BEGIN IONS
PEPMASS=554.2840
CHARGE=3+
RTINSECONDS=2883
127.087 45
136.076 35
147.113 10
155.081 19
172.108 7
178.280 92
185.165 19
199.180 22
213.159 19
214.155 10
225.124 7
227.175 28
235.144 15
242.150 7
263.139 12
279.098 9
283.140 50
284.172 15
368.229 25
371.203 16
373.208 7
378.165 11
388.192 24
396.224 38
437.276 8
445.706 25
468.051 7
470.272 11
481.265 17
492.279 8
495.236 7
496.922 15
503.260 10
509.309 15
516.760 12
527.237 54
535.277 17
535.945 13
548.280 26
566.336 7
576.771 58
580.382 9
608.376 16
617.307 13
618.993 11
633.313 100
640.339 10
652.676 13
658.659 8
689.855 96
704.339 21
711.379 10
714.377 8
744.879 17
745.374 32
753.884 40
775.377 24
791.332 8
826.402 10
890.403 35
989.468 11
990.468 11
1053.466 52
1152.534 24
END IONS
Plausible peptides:
1. GPQIIVYDASM[+15.9949]VSHK - high
Elemental formula: C73H117N19O23S; Mass error: +0.7 ppm; Bonds covered: 14 of 14; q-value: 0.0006; Protein match: Putative aminopeptidase YsdC (ysdC, P94521)
Peak labels: 633.313 = y(11)++; 689.855 = y(12)++; 576.771 = y(10)++; 527.237 = y(9)++; 1053.466 = y(9); 283.140 = b(3); 127.087 = a(2); 753.884 = y(13)++; 396.224 = b(4); 136.076 = Imm-Y; 890.403 = y(8); 745.374 = y(13)-NH3++; 227.175 = II internal; 548.280 = precursor-H2O+++; 445.706 = y(8)++; 368.229 = a(4); 775.377 = y(7); 388.192 = y(7)++; 1152.534 = y(10); 199.180 = II-CO internal; 704.339 = y(6); 185.165 = IV-CO internal; 213.159 = IV internal; 155.081 = b(2); 535.277 = y(14)+++; 744.879 = y(13)-H2O++; 608.376 = b(6); 371.203 = y(3); 235.144 = VY-CO internal; 509.309 = b(5); 284.172 = y(2); 617.307 = y(5); 263.139 = VY internal; 470.272 = y(4); 378.165 = VYD internal; 990.468 = y(9)-CH4SO M+1; 989.468 = y(9)-CH4SO; 640.339 = y(6)-CH4SO; 711.379 = y(7)-CH4SO; 826.402 = y(8)-CH4SO; 214.155 = QI-CO internal; 147.113 = y(1); 580.382 = a(6); 279.098 = YD internal; 492.279 = b(5)-NH3; 242.150 = QI internal; 495.236 = y(9)-CH4SO++

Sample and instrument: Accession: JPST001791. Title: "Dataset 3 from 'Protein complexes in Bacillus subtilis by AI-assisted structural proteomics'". Organism: Bacillus subtilis subsp. subtilis str. 168. Sample details: strain: 168; material: cells, soluble proteome; treatment: in-cell crosslinking with DSSO; extract: crosslinked peptides enriched by cation exchange and size exclusion chromatography. Proteins were digested with trypsin. Instrument for these spectra: Orbitrap Fusion Lumos.